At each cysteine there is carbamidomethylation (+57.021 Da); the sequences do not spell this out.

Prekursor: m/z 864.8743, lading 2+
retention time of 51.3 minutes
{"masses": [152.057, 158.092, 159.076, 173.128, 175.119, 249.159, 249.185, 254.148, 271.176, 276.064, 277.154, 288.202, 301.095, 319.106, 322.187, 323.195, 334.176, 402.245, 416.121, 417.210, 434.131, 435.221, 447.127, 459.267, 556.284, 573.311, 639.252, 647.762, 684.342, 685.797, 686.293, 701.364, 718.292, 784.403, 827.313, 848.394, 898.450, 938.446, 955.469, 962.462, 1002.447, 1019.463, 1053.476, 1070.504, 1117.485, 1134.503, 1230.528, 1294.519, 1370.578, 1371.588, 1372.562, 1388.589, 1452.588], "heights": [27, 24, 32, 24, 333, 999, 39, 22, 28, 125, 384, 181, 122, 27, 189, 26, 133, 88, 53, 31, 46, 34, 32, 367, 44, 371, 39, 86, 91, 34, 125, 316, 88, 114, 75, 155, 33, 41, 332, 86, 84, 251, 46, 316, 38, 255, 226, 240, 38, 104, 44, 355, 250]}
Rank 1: YLGTCDGNM[Oxidation]QNGNLR (high, 99%)
Modifications: oxidation on M9 | Mass error: -0.9 ppm | Intensity explained: 84% | Cleavages seen: 13 of 14 | Species: Ruegeria pomeroyi | Order taken from the database: Y1-L2
Ions assigned:
y1: 175.119
y2: 288.202
y3: 402.245
y4: 459.267
y5: 573.311
y6: 701.364
y7: 848.394
y8: 962.462
y9: 1019.463
y10: 1134.503
y11: 1294.519
y11++: 647.762
y13: 1452.588
b2: 277.154
b3: 334.176
b4: 435.221
y1-NH3: 158.092
y2-NH3: 271.176
y5-NH3: 556.284
y6-NH3: 684.342
y7-CH4SO: 784.403
y8-CH4SO: 898.450
y9-CH4SO: 955.469
y9-NH3: 1002.447
y10-NH3: 1117.485
y11-CH4SO: 1230.528
y11-NH3++: 639.252
y13-CH4SO: 1388.589
y13-NH3++: 718.292
b4-H2O: 417.210
a2: 249.159
internal GT: 159.076
internal CD: 276.064
internal GTC-H2O: 301.095
internal GTC: 319.106
internal GTCD: 434.131
internal CDGN: 447.127

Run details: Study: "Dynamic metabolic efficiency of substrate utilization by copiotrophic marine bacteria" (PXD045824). Species listed for the study: Alteromonas macleodii and Ruegeria pomeroyi DSS-3. Recorded for this sample: strain: DSS-3; material: cells; medium: acetate. Proteolytic enzyme: trypsin. Acquired on Orbitrap Fusion.